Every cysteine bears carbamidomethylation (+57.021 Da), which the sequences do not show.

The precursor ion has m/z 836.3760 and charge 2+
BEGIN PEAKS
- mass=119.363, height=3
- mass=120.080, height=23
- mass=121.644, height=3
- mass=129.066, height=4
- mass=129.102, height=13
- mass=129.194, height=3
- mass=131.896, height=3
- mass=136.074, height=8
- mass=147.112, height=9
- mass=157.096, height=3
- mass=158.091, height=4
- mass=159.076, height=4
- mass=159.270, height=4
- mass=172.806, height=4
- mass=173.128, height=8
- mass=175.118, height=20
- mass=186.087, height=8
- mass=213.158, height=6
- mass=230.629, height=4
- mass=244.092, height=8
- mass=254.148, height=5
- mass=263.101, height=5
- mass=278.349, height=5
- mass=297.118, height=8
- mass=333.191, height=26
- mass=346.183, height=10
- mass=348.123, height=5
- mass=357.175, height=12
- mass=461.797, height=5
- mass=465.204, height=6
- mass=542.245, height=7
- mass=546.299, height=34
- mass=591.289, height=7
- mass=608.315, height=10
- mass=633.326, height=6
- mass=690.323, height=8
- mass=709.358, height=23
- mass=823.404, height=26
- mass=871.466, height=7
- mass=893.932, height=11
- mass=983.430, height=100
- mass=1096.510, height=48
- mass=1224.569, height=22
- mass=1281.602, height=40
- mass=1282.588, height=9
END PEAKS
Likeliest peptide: FDQGQICNYSINGR - 90%
Mods: only the fixed ones | Chemical formula: C70H106N22O24S | Precursor error: -5.8 ppm | Matched intensity: 65% | Cleavages seen: 10 of 13 | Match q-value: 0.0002 | From protein: NBEA (MEDL_22184, A0A8S3RF46) | Taxon: Mytilus edulis | Observed mass: 1670.737 Da | Residues whose order the peaks leave open: F1-D2, S10-I11, N12-G13
Fragment ions:
BEGIN PEAKS
- mass=119.363, height=3 "unassigned"
- mass=120.080, height=23 "Imm-F"
- mass=121.644, height=3 "unassigned"
- mass=129.066, height=4 "unassigned"
- mass=129.102, height=13 "unassigned"
- mass=129.194, height=3 "unassigned"
- mass=131.896, height=3 "unassigned"
- mass=136.074, height=8 "Imm-Y"
- mass=147.112, height=9 "unassigned"
- mass=157.096, height=3 "unassigned"
- mass=158.091, height=4 "y1-NH3"
- mass=159.076, height=4 "unassigned"
- mass=159.270, height=4 "unassigned"
- mass=172.806, height=4 "unassigned"
- mass=173.128, height=8 "unassigned"
- mass=175.118, height=20 "y1"
- mass=186.087, height=8 "internal-QG"
- mass=213.158, height=6 "unassigned"
- mass=230.629, height=4 "unassigned"
- mass=244.092, height=8 "internal-DQ"
- mass=254.148, height=5 "unassigned"
- mass=263.101, height=5 "b2"
- mass=278.349, height=5 "unassigned"
- mass=297.118, height=8 "unassigned"
- mass=333.191, height=26 "unassigned"
- mass=346.183, height=10 "y3"
- mass=348.123, height=5 "unassigned"
- mass=357.175, height=12 "unassigned"
- mass=461.797, height=5 "unassigned"
- mass=465.204, height=6 "unassigned"
- mass=542.245, height=7 "unassigned"
- mass=546.299, height=34 "y5"
- mass=591.289, height=7 "unassigned"
- mass=608.315, height=10 "unassigned"
- mass=633.326, height=6 "unassigned"
- mass=690.323, height=8 "unassigned"
- mass=709.358, height=23 "y6"
- mass=823.404, height=26 "y7"
- mass=871.466, height=7 "unassigned"
- mass=893.932, height=11 "unassigned"
- mass=983.430, height=100 "y8"
- mass=1096.510, height=48 "y9"
- mass=1224.569, height=22 "y10"
- mass=1281.602, height=40 "y11"
- mass=1282.588, height=9 "unassigned"
END PEAKS

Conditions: The sample was prepared from Mytilus edulis. Sample conditions: material: digestive gland mitochondria; extract: phosphoprotein enrichment; treatment: hypoxia-reoxygenation (10 min anoxia, 15 min reoxygenation). Digestion of the proteins employed trypsin. Which instrument? Q Exactive.